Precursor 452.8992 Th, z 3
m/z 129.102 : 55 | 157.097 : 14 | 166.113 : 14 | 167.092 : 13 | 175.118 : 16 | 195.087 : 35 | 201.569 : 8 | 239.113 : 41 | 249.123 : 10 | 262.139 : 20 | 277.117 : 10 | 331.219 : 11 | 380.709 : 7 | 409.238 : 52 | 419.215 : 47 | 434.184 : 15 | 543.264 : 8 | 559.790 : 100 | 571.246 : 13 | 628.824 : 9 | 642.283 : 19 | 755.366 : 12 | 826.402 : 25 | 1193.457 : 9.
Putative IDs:
1. THWDMLLERR, highly likely, 90%
Modifications: none; Chemical formula: C59H93N19O16S; Calculated mass: 1355.6768 Da; Mass error: -0.8 ppm; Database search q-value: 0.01; Protein match: RNA polymerase-binding protein RbpA (rbpA, A0QZ11); Residues: 80-89; Observed mass: 1355.676 Da; Order taken from the database: W3-D4, M5-E8
Matched peaks: y8^2 at 559.790, y6^2 at 409.238, y9^3 at 419.215, b2 at 239.113, y1 at 175.118, y2^2 at 166.113, y2 at 331.219

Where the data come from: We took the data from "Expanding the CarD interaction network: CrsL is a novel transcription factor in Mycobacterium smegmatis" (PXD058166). Source organism: Mycolicibacterium smegmatis. Anti-FLAG M2 resin immunoprecipitation from lysates, elution with 3x FLAG peptide, tryptic digestion; nanoLC on Acclaim PepMap100 50 cm column coupled to Orbitrap Fusion Lumos, label-free. Sample details: material: cells; genotype: ApeB-FLAG; treatment: anhydrotetracycline induction; dose: 10 ng/mL anhydrotetracycline; time: exponential phase (6 h); medium: Middlebrook 7H9 with 0.2% glycerol and 0.05% Tween 80; extract: anti-FLAG immunoprecipitation eluate. Digestion enzyme: trypsin. Mass spectrometer: Orbitrap Fusion Lumos. Fragmentation method: HCD.